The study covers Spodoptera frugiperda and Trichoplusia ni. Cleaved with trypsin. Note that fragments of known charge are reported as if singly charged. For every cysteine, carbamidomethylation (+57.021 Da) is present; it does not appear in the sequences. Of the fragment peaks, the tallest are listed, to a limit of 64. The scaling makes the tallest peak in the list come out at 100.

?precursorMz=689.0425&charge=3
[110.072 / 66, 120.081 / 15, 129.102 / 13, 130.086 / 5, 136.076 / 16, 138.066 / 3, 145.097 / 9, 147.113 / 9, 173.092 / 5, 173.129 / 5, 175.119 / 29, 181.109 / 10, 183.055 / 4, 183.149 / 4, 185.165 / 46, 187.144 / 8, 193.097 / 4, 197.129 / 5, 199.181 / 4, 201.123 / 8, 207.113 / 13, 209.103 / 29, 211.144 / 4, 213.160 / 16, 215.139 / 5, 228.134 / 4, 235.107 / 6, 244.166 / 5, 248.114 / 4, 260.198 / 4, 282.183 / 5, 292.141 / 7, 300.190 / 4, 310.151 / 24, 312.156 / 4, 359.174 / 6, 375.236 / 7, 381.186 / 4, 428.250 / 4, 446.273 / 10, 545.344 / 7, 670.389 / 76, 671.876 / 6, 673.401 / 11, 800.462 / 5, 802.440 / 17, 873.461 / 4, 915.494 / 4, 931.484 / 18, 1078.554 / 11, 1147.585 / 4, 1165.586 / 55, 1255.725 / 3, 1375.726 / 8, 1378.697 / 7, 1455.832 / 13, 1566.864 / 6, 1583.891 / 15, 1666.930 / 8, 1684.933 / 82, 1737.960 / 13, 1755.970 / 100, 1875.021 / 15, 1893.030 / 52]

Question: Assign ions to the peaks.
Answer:
175.119: y1+ +R
800.462: y7+
915.494: y8+ +D
671.876: y12++
1455.832: y13+ +L
1583.891: y14+ +Q
1684.933: y15+ +T
1755.970: y16+ +A
1893.030: y17+ +H
173.092: b2+ +TA
310.151: b3+ +H
381.186: b4+ +A
1566.864: y14-NH3+
1666.930: y15-H2O+
1737.960: y16-H2O+
1875.021: y17-H2O+
292.141: b3-H2O+
873.461: b17-NH3++
145.097: a2+
173.129: int(LS-CO)
181.109: int(AH-CO)
201.123: int(LS)
209.103: int(AH)
110.072: immonium H

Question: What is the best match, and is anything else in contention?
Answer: TAHATQLSALRDELAALQR
Estimated probability: 0.99

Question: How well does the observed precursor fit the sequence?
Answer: Referenced to the computed m/z of 689.0431, the error is -0.9 ppm.

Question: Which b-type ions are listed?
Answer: b2, b3 and b4.